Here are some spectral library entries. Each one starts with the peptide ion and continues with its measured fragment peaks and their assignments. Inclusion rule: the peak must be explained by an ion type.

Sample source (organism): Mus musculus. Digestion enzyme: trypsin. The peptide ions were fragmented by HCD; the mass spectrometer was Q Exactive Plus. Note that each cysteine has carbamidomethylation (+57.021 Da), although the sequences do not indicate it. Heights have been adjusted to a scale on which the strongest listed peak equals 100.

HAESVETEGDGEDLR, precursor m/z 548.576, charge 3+
158.092 6 y1-NH3
175.119 43 y1
181.108 5 a2
187.070 7 int(EG)
209.104 30 b2
213.086 18 int(ET-H2O)
231.096 13 int(ET)
288.202 100 y2
302.096 5 int(EGD)
320.135 14 b3-H2O
338.145 17 b3
403.228 21 y3
407.167 8 b4-H2O
425.176 16 b4
496.250 8 a5
506.238 36 b5-H2O
524.245 37 b5
589.294 62 y5
625.296 5 a6
635.276 7 b6-H2O
653.289 47 b6
704.320 14 y6
736.321 30 b7-H2O
754.335 8 b7
761.341 79 y7
872.374 6 y8-H2O
890.379 16 y8
991.432 5 y9
Match confidence: 0.99

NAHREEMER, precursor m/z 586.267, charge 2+
110.072 32 imm H
112.087 24 imm R-NH3
158.093 28 a2
175.120 100 y1
186.087 5 b2
305.136 15 b3-H2O
323.148 8 b3
435.201 21 y3
485.217 14 y7-NH3²⁺
493.729 5 y7²⁺
520.738 5 y8-NH3²⁺
564.246 12 y4
577.258 16 precursor-H2O²⁺
577.755 62 precursor-NH3²⁺
675.277 6 y5-H2O
693.289 20 y5
709.344 4 a6
720.304 4 b6-NH3
737.334 32 b6
969.423 31 y7-NH3
997.415 42 b8
Match confidence: 0.99